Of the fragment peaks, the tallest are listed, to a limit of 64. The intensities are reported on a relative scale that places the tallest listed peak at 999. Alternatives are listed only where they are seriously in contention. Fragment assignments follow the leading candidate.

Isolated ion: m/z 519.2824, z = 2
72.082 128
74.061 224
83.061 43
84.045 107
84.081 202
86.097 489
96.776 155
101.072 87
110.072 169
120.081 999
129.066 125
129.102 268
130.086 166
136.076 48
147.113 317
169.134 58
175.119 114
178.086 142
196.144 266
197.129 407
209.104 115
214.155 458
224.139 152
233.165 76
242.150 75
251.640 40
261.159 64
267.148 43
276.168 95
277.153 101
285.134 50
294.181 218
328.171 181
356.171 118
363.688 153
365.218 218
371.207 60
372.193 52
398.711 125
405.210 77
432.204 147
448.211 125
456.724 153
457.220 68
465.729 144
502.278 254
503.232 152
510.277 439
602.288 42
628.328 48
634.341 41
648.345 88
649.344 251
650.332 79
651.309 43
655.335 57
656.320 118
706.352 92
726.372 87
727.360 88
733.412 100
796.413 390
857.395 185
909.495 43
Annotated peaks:
y1 +K	147.113
y2 +F	294.181
y3 +A	365.218
y4 +H	502.278
y4 2+	251.640
y5 +F	649.344
y6 +F	796.413
y6 2+	398.711
y7 +I	909.495
b2 +QI	242.150
y1-H2O	129.102
y1-NH3	130.086
y2-H2O	276.168
y2-NH3	277.153
b2-H2O	224.139
b3-H2O	371.207
b3-NH3	372.193
b5-H2O	655.335
b5-NH3	656.320
b5-H2O 2+	328.171
b6-H2O	726.372
b6-NH3	727.360
b6-H2O 2+	363.688
a1	101.072
a2	214.155
prec-H2O 2+	510.277
int HA	209.104
int IF-CO	233.165
int IF	261.159
int FH	285.134
int FHA	356.171
int FFH	432.204
imm(Q-NH3)	84.045
imm(K-NH3)	84.081
imm(L/I)	86.097
imm(H)	110.072
imm(F)	120.081
Assignment: QIFFHAFK, 0.99
Modified residues: none
Theoretical neutral mass: 1036.5494 Da
Precursor error: +0.8 ppm
Cleavages seen: 7 of 7
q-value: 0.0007

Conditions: Conditions of this sample: organism: Synechococcus; treatment: cyanophage infection. enzyme=trypsin. The mass spectrometer used was Q Exactive, with HCD as the fragmentation method.